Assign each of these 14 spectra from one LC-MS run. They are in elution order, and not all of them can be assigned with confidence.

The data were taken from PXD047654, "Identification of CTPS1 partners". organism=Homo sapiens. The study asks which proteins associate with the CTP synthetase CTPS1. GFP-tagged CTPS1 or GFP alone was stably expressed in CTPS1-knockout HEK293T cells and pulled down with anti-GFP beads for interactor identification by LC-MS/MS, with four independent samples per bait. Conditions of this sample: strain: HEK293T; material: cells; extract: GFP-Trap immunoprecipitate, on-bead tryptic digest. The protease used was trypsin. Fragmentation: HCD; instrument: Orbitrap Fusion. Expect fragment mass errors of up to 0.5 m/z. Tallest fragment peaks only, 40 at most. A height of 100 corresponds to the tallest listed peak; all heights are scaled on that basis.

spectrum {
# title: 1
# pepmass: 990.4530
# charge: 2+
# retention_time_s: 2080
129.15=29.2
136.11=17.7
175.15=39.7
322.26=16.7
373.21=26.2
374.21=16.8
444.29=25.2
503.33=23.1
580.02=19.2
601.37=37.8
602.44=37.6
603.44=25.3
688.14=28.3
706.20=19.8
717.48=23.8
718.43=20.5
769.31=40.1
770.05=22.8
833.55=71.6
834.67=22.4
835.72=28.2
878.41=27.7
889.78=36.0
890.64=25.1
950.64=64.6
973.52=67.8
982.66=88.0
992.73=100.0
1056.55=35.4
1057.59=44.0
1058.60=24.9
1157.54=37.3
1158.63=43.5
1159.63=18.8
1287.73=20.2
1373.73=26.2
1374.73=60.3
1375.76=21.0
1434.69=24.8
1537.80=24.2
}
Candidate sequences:
  DSLGAYSETHSDDVTQVR | almost certain, 99%
Elemental formula: C81H126N24O34; Monoisotopic mass: 1978.8868 Da; Explained intensity: 27%; Bond coverage: 9 of 17; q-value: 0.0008
Identified fragments: {"y4": 503.33, "y5": 602.44, "y6": 717.48, "y9": 1056.55, "y10": 1157.54, "y12": 1373.73, "y13^2": 769.31, "y16^2": 889.78, "b4": 373.21, "b5": 444.29, "y1 or a2": 175.15, "imm Y": 136.11}

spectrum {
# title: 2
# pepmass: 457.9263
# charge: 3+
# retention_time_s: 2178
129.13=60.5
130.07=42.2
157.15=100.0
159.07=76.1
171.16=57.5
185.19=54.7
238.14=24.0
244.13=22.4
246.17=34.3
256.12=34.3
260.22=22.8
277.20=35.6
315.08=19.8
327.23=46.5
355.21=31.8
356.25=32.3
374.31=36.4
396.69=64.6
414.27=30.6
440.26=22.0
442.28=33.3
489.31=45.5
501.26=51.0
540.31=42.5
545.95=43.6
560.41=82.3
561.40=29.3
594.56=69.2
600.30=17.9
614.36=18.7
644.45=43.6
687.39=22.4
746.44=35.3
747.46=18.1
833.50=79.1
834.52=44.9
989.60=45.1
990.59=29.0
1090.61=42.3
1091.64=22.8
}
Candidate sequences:
  LAPTGVSWADKVK | almost certain, 99%
Elemental formula: C63H102N16O18; Monoisotopic mass: 1370.7558 Da; Explained intensity: 66%; Bond coverage: 10 of 12; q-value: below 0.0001
Identified fragments: {"y2": 246.17, "y3": 374.31, "y4": 489.31, "y5": 560.41, "y6": 746.44, "y7": 833.50, "y9": 989.60, "y10": 1090.61, "y10^2": 545.95, "y11^2": 594.56, "y11^3": 396.69, "b2": 185.19, "b5": 440.26, "b9^2": 442.28, "y1-18": 129.13, "y3-18": 356.25, "a2": 157.15, "imm W": 159.07, "y5 isotope": 561.40, "y6 isotope": 747.46, "y7 isotope": 834.52, "y9 isotope": 990.59, "y10 isotope": 1091.64}

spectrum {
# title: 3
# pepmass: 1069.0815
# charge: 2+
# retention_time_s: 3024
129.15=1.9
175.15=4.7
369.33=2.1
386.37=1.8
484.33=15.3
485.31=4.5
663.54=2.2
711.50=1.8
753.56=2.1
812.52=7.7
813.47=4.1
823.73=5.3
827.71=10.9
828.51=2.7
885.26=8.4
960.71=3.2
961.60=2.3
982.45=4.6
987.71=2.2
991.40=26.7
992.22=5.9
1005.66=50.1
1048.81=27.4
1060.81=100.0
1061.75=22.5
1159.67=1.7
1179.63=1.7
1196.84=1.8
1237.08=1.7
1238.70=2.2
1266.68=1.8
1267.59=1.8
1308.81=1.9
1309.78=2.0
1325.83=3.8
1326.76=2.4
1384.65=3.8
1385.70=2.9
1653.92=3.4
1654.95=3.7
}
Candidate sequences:
  IVRDIRPGAAFEPTYIYR | highly likely, 90%
Elemental formula: C99H153N27O26; Monoisotopic mass: 2136.1480 Da; Explained intensity: 25%; Bond coverage: 5 of 17; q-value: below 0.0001
Identified fragments: {"y1": 175.15, "y6": 812.52, "y12": 1384.65, "y14": 1653.92, "y14^2": 827.71, "y15^2": 885.26, "b3": 369.33, "b4": 484.33, "b6": 753.56, "b12": 1325.83, "b12^2": 663.54, "b9-18": 960.71, "b11-17": 1179.63, "b12-17": 1308.81, "b4 isotope": 485.31, "y6 isotope": 813.47, "b12-17 isotope": 1309.78, "b12 isotope": 1326.76, "y12 isotope": 1385.70, "y14 isotope": 1654.95}

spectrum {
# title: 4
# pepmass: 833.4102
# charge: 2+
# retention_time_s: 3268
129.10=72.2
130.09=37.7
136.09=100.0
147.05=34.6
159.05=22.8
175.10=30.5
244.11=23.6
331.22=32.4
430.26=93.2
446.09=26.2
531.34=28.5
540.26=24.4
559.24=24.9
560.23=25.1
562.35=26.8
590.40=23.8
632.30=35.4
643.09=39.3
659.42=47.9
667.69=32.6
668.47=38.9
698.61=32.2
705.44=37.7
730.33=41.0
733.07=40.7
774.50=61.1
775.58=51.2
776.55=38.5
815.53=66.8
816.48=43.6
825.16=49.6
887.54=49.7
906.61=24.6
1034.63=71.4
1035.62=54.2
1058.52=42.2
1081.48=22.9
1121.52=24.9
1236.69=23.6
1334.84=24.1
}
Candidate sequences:
  DSEGGWFIDKTPSVK | almost certain, 99%
Elemental formula: C75H112N18O25; Monoisotopic mass: 1664.8046 Da; Explained intensity: 43%; Bond coverage: 9 of 14; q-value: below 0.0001
Identified fragments: {"y1": 147.05, "y4": 430.26, "y5": 531.34, "y6": 659.42, "y7": 774.50, "y8": 887.54, "y9": 1034.63, "y12": 1334.84, "b5": 446.09, "b6": 632.30, "b11": 1236.69, "y1-18": 129.10, "b10-18^2": 559.24, "a2": 175.10, "imm W": 159.05, "y9 isotope": 1035.62}

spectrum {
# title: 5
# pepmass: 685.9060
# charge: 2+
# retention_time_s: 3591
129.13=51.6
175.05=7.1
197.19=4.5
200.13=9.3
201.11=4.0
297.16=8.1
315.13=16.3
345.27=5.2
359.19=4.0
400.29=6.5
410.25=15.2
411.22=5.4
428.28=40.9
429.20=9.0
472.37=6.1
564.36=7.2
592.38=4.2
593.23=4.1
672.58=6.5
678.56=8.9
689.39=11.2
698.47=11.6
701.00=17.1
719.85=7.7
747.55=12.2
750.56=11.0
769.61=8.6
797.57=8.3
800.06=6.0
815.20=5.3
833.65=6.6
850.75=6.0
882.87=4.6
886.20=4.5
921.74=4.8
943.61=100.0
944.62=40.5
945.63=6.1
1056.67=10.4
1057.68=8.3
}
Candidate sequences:
  DAKIPVSGPFLVK | highly likely, 90%
Elemental formula: C65H107N15O17; Monoisotopic mass: 1369.7969 Da; Explained intensity: 66%; Bond coverage: 4 of 12; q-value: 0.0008
Identified fragments: {"y3": 359.19, "y7": 747.55, "y9": 943.61, "y9^2": 472.37, "y10": 1056.67, "b3": 315.13, "b4": 428.28, "y1-18": 129.13, "b3-18": 297.16, "b4-18": 410.25, "b8-18": 750.56, "a4": 400.29, "b4 isotope": 429.20, "y9 isotope": 944.62, "y10 isotope": 1057.68}

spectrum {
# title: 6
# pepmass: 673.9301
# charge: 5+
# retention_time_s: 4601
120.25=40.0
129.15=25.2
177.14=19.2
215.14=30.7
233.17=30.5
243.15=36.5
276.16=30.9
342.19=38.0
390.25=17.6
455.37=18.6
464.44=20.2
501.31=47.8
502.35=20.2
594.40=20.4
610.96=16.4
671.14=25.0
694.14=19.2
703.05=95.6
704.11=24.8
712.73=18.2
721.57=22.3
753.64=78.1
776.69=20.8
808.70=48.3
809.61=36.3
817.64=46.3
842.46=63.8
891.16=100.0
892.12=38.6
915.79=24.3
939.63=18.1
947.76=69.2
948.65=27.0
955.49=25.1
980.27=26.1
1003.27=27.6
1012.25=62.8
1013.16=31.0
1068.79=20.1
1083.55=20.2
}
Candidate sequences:
  GKSEVPEDLAGFIELFQTPSHTKESM(+15.99)TNEK | highly likely, 90%
Elemental formula: C146H229N37O52S; Monoisotopic mass: 3364.6133 Da; Explained intensity: 60%; Bond coverage: 13 of 29; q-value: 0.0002
Identified fragments: {"y2": 276.16, "y3": 390.25, "y10^2": 610.96, "y12^2": 703.05, "y13^2": 753.64, "y14^2": 817.64, "y15^2": 891.16, "y15^3": 594.40, "y16^2": 947.76, "y17^2": 1012.25, "y18^2": 1068.79, "y18^3": 712.73, "b5": 501.31, "b8": 842.46, "b9": 955.49, "y1-18": 129.15, "y17-18^2": 1003.27, "y9 or b11": 1083.55, "imm F": 120.25, "b5 isotope": 502.35}

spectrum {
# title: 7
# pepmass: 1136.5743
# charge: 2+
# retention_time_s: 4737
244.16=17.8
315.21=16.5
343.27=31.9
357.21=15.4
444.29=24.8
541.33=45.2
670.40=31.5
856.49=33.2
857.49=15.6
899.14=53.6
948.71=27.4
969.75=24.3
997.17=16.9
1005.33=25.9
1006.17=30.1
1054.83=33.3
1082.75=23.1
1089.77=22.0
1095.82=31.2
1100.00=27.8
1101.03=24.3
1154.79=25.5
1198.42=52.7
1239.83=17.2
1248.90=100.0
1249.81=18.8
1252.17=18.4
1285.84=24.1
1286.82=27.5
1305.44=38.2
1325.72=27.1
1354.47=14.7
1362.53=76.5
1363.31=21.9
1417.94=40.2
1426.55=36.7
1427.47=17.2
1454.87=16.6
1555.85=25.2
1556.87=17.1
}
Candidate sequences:
  SSSPSASLTENELLWEPTPVK | almost certain, 99%
Elemental formula: C100H158N24O36; Monoisotopic mass: 2271.1271 Da; Explained intensity: 34%; Bond coverage: 11 of 20; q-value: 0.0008
Identified fragments: {"y3": 343.27, "y4": 444.29, "y5": 541.33, "y6": 670.40, "y7": 856.49, "y8": 969.75, "y9": 1082.75, "y11": 1325.72, "y12": 1454.87, "y13": 1555.85, "y18^2": 1006.17, "y17-18^2": 948.71, "y18-18^2": 997.17, "b3-18": 244.16, "y7 isotope": 857.49, "y13 isotope": 1556.87}

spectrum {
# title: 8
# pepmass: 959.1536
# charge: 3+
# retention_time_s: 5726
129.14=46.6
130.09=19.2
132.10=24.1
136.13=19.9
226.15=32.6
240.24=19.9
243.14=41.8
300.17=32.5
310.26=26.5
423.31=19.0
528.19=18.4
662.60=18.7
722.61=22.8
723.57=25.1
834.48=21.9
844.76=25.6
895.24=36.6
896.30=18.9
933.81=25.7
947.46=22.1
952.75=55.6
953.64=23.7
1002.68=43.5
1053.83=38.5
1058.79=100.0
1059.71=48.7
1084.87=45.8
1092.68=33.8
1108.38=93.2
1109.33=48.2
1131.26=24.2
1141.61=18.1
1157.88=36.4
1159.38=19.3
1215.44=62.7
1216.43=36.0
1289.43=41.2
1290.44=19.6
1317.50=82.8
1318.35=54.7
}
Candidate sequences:
  NQGFDVVLVDTAGRMQDNAPLMTALAK | highly likely, 90%
Elemental formula: C123H203N35O40S2; Monoisotopic mass: 2874.4368 Da; Explained intensity: 46%; Bond coverage: 8 of 26; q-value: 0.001
Identified fragments: {"y17^2": 895.24, "y18^2": 952.75, "y20^2": 1058.79, "y21^2": 1108.38, "y22^2": 1157.88, "y23^2": 1215.44, "y25^2": 1317.50, "b2": 243.14, "b3": 300.17, "y1-18": 129.14, "y19-18^3": 662.60, "b2-17": 226.15, "y16^2 or y8": 844.76}

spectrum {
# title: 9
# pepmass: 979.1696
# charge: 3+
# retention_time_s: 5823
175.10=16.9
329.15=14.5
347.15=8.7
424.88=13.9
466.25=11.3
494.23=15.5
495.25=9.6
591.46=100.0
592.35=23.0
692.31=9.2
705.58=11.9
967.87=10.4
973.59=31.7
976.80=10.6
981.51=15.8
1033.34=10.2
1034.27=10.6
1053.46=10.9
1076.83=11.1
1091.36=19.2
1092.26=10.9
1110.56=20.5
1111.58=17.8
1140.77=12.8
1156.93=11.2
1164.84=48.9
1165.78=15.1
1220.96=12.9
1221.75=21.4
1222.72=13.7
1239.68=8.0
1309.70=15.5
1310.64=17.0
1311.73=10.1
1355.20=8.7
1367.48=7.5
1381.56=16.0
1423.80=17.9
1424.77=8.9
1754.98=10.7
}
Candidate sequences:
  ARDSLIQSLATQLELDGFERGPFSER | highly likely, 90%
Elemental formula: C127H203N37O43; Monoisotopic mass: 2934.4835 Da; Explained intensity: 43%; Bond coverage: 9 of 25; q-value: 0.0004
Identified fragments: {"y1": 175.10, "y6": 692.31, "y7^2": 424.88, "y10^2": 591.46, "y12^2": 705.58, "y17^2": 976.80, "y18^2": 1033.34, "y19^2": 1076.83, "y20^2": 1140.77, "b6^2": 329.15, "b16": 1754.98, "b25^2": 1381.56, "y25-18^2": 1423.80, "precursor-18^3": 973.59}

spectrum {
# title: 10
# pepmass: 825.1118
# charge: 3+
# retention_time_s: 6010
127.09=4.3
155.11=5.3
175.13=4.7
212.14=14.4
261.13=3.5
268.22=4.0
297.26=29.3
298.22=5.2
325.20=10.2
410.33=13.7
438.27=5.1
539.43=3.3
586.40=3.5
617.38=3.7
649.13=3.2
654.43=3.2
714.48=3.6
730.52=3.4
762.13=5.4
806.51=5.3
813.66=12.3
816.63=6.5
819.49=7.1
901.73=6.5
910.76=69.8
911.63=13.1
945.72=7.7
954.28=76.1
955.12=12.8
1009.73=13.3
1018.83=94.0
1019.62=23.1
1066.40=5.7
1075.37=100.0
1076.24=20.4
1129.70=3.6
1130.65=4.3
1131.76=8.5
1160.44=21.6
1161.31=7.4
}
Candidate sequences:
  GPGLLESPSIFNFTADRLINGVR | highly likely, 90%
Elemental formula: C111H177N31O33; Monoisotopic mass: 2472.3125 Da; Explained intensity: 74%; Bond coverage: 8 of 22; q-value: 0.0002
Identified fragments: {"y1": 175.13, "y13^2": 762.13, "y16^2": 910.76, "y17^2": 954.28, "y18^2": 1018.83, "y19^2": 1075.37, "y20^2": 1131.76, "y21^2": 1160.44, "b2": 155.11, "b3": 212.14, "b4": 325.20, "b5": 438.27, "y18-18^2": 1009.73, "a2": 127.09, "a4": 297.26, "a5": 410.33, "a6": 539.43}

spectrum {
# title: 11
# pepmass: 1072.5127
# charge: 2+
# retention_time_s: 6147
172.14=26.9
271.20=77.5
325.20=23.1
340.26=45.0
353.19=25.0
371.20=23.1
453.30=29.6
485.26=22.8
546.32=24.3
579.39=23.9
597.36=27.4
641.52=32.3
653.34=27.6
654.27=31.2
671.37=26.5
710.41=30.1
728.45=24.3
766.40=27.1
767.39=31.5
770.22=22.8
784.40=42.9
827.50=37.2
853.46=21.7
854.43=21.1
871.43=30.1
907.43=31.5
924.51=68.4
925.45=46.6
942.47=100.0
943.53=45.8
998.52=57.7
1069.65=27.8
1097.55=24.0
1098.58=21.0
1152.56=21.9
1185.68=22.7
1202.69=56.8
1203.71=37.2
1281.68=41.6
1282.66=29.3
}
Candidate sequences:
  GPSENGELSAPLELGSMVNGVS | highly likely, 90%
Elemental formula: C89H146N24O35S; Monoisotopic mass: 2143.0103 Da; Explained intensity: 56%; Bond coverage: 8 of 21; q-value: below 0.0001
Identified fragments: {"y12": 1202.69, "b4": 371.20, "b5": 485.26, "b7": 671.37, "b8": 784.40, "b9": 871.43, "b10": 942.47, "b12": 1152.56, "b13": 1281.68, "y12-17": 1185.68, "b4-18": 353.19, "b7-18": 653.34, "b7-17": 654.27, "b8-18": 766.40, "b8-17": 767.39, "b9-18": 853.46, "b10-18": 924.51, "b10-18 isotope": 925.45, "b10 isotope": 943.53, "y12 isotope": 1203.71, "b13 isotope": 1282.66}

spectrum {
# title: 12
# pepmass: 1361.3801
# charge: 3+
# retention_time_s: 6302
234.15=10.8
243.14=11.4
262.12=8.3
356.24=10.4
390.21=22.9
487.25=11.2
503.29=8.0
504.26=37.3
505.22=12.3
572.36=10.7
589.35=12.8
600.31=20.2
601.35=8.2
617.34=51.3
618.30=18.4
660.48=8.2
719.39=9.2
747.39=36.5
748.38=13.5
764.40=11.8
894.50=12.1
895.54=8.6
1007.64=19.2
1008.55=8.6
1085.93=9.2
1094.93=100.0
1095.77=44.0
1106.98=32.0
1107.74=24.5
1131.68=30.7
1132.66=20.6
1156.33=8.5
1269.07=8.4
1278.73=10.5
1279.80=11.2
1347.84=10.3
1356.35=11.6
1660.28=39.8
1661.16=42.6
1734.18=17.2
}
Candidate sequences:
  NFQNIFPPSATLHLSNIPPSVSEEDLKVLFSSNGGVVK | highly likely, 90%
Elemental formula: C185H289N47O57; Monoisotopic mass: 4081.1160 Da; Explained intensity: 67%; Bond coverage: 12 of 37; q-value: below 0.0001
Identified fragments: {"y7": 660.48, "y8": 747.39, "y9": 894.50, "y10": 1007.64, "y13": 1347.84, "y21^2": 1094.93, "y32^2": 1660.28, "y32^3": 1106.98, "y33^3": 1156.33, "b2": 262.12, "b3": 390.21, "b4": 504.26, "b5": 617.34, "b6": 764.40, "b36^3": 1279.80, "b4-17": 487.25, "b5-17": 600.31, "a2": 234.15, "a5": 589.35, "b4 isotope": 505.22, "b5-17 isotope": 601.35, "b5 isotope": 618.30, "y8 isotope": 748.38, "y9 isotope": 895.54, "y10 isotope": 1008.55}

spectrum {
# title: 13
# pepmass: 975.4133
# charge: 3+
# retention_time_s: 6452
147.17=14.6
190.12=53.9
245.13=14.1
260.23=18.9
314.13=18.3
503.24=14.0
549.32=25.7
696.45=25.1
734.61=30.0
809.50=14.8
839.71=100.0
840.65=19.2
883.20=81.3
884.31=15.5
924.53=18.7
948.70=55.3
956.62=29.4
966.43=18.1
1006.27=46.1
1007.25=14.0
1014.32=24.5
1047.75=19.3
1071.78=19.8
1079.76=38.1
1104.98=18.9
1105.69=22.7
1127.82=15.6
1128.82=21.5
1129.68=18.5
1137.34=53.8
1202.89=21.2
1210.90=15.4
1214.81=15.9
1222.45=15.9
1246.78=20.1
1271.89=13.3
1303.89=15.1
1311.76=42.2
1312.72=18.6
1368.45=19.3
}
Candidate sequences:
  (+42.01)-M(+15.99)EDSMDMDM(+15.99)SPLRPQNYLFGCELK | less likely, 35%
  (+42.01)-M(+15.99)EDSMDM(+15.99)DMSPLRPQNYLFGCELK | less likely, 30%
  (+42.01)-M(+15.99)EDSM(+15.99)DMDMSPLRPQNYLFGCELK | less likely, 30%
Positional isomers that this scan does not fully resolve.
Identified fragments, taking the likeliest candidate: {"y1": 147.17, "y2": 260.23, "y5": 549.32, "y6": 696.45, "y7": 809.50, "y10": 1214.81, "y11": 1311.76, "y12^2": 734.61, "y14^2": 839.71, "y15^2": 883.20, "y16^2": 956.62, "y17^2": 1014.32, "y18^2": 1079.76, "y19^2": 1137.34, "y20^2": 1202.89, "y22^2": 1303.89, "y23^2": 1368.45, "b1": 190.12, "b4-18": 503.24, "y11 isotope": 1312.72}

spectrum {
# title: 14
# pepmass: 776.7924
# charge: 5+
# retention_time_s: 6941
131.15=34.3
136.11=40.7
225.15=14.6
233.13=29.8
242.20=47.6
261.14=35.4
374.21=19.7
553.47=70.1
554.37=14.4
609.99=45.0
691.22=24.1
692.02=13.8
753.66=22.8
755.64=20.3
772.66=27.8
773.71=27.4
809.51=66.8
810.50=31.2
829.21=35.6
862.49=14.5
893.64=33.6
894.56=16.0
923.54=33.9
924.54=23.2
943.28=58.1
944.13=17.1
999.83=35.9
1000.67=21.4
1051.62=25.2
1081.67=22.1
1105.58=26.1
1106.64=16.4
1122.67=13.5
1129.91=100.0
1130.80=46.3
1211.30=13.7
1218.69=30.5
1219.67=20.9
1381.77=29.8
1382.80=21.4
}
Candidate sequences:
  LQPGQVLHMVNELYPYIVEFEEEAKNPGLETHR | highly likely, 90%
Elemental formula: C175H267N45O53S; Monoisotopic mass: 3878.9302 Da; Explained intensity: 55%; Bond coverage: 13 of 32; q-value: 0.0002
Identified fragments: {"y7": 809.51, "y8": 923.54, "y9": 1051.62, "y10": 1122.67, "y12^2": 691.22, "y13^2": 755.64, "y14^2": 829.21, "y15^2": 893.64, "y16^2": 943.28, "y17^2": 999.83, "y19^2": 1129.91, "y19^3": 753.66, "y20^2": 1211.30, "b2": 242.20, "y10-17": 1105.58, "b2-17": 225.15, "imm Y": 136.11, "y7 isotope": 810.50, "y8 isotope": 924.54, "y10-17 isotope": 1106.64}